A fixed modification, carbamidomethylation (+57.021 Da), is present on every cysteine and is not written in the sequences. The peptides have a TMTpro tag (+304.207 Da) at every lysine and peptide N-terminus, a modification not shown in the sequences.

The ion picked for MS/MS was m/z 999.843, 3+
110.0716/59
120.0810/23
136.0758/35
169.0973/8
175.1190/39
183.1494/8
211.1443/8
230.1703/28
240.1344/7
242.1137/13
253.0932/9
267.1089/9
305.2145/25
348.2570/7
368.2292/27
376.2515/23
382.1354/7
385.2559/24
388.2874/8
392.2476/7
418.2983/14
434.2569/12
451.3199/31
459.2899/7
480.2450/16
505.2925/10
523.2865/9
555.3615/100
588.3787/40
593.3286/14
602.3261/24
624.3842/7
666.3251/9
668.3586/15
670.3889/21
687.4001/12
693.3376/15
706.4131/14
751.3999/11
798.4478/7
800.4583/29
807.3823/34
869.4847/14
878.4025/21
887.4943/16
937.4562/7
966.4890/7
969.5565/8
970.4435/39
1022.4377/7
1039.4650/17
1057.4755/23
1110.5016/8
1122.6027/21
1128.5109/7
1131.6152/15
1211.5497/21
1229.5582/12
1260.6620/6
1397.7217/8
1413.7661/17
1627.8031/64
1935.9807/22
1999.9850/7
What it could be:
* SEGDNYSATLLEPAASSLSPDHK | probable, 90%
Monoisotopic mass: 2996.5224 Da | Backbone bonds with an ion: 12 of 22 | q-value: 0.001 | Organism: Homo sapiens | Residues the ladder does not order: E2-D4, L10-E12, P13-L18, P20-D21
Ion assignments: immonium H at 110.07, immonium Y at 136.08, int PAA at 240.13, tag ion at 305.21, b(1) at 392.25, y(1) at 451.32, y(2) at 588.38, b(4) at 693.34, y(4) at 800.46, b(5) at 807.38, y(5)-H2O at 869.48, y(5) at 887.49, b(6) at 970.44, b(7)-H2O at 1039.47, b(7) at 1057.48, b(8)-H2O at 1110.50, b(8) at 1128.51, b(9)-H2O at 1211.55, b(9) at 1229.56, y(11) at 1413.77

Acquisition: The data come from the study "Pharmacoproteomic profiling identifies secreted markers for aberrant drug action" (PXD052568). The analysed material came from Homo sapiens. The sample: strain: HepaRG. Protease: trypsin.